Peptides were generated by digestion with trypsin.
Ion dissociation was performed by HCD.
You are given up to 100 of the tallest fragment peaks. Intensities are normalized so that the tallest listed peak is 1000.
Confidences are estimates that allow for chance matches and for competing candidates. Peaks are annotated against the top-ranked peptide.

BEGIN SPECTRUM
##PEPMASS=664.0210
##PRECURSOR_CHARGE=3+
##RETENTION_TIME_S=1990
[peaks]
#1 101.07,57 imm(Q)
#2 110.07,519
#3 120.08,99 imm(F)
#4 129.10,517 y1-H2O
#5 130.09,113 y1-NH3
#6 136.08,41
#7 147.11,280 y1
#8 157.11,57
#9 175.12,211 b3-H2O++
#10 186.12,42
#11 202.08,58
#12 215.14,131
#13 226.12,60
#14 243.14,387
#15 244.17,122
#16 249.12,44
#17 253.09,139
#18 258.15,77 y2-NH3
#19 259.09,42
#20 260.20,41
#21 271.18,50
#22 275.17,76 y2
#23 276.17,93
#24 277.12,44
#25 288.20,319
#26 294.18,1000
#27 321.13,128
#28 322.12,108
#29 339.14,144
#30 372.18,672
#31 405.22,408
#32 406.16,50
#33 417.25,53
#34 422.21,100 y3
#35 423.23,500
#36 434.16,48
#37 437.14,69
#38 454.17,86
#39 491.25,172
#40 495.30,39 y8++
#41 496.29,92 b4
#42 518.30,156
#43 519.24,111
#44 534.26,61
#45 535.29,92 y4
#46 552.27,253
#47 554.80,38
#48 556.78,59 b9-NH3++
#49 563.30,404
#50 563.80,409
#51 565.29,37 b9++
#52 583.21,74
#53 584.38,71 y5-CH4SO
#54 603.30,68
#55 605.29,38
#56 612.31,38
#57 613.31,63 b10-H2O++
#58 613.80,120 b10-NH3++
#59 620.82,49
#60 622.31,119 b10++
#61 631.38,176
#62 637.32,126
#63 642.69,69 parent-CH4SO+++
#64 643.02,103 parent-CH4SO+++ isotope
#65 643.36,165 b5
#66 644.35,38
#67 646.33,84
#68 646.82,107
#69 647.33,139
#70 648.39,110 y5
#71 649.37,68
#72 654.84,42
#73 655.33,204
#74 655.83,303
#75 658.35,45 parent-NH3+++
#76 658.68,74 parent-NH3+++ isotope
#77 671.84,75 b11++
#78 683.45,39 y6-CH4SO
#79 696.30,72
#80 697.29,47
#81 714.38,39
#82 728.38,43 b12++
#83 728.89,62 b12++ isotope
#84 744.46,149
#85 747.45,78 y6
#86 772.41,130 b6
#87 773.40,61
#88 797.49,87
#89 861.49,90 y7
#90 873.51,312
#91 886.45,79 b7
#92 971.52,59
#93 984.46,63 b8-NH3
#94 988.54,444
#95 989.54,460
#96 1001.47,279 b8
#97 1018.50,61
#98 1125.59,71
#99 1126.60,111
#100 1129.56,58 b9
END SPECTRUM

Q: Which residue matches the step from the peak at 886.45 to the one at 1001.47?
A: The match is aspartate (D): gap 115.02, residue mass 115.03.

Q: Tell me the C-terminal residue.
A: It is lysine (K).

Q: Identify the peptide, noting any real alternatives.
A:
* RPIEFENDKNVLLM(+15.99)QK, probability 0.99

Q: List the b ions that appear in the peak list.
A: b4, b5, b6, b7, b8, b9, b10, b11 and b12.

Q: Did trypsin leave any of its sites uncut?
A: 1 skipped, after K9.

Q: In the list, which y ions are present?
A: y1, y2, y3, y4, y5, y6, y7 and y8.

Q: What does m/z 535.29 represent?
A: m/z 535.29: y4, the last 4 residues (LMQK), charge 1+.